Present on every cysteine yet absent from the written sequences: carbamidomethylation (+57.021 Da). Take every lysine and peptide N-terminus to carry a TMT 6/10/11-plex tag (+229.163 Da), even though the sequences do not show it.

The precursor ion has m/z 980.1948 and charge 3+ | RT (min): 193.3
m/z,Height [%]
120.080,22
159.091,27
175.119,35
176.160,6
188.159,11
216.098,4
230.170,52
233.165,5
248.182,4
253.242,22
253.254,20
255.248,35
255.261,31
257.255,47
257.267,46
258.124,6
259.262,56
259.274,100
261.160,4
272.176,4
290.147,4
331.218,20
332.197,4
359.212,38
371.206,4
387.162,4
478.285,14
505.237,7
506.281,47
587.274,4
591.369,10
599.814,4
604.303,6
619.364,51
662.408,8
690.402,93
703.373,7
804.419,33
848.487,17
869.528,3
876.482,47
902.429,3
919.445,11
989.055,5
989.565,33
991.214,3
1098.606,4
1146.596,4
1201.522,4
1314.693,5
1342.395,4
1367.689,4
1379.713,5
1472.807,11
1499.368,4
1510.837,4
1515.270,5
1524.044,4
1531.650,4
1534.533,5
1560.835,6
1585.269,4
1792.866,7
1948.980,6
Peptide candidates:
1. EFLAWLFNESPVKDTVVTNDR [confident, 99%]
Modified residues: only the fixed ones | Chemical formula: C129[13C]8H210N30[15N]2O39 | Precursor error: -0.6 ppm | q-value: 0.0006 | Protein's organism: Mytilus galloprovincialis
Explained peaks: 120.080 -> F immonium, 159.091 -> W immonium, 175.119 -> y1, 216.098 -> TN internal, 230.170 -> whole tag, 233.165 -> FL-CO internal, 258.124 -> AW internal, 261.160 -> FL internal, 290.147 -> y2, 331.218 -> a1, 332.197 -> FLA internal, 359.212 -> b1, 371.206 -> LAW internal, 387.162 -> y3-NH3, 478.285 -> a2, 505.237 -> y4, 506.281 -> b2, 587.274 -> y5-NH3, 591.369 -> a3, 604.303 -> y5, 619.364 -> b3, 662.408 -> a4, 690.402 -> b4, 703.373 -> y6, 804.419 -> y7, 848.487 -> a5, 869.528 -> PVKDTV internal, 876.482 -> b5, 902.429 -> y8-NH3, 919.445 -> y8, 989.565 -> b6, 1379.713 -> b9

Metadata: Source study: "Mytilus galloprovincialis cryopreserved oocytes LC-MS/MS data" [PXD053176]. Derived from Mytilus galloprovincialis. The sample: material: oocytes; multiplexed conditions: seawater control, DMSO 1.5 M, ethylene glycol 1.5 M, each cryoprotectant with flash freezing or monitored slow freezing; fraction: 8. Cleaved with trypsin. Data acquired on LTQ Orbitrap Elite.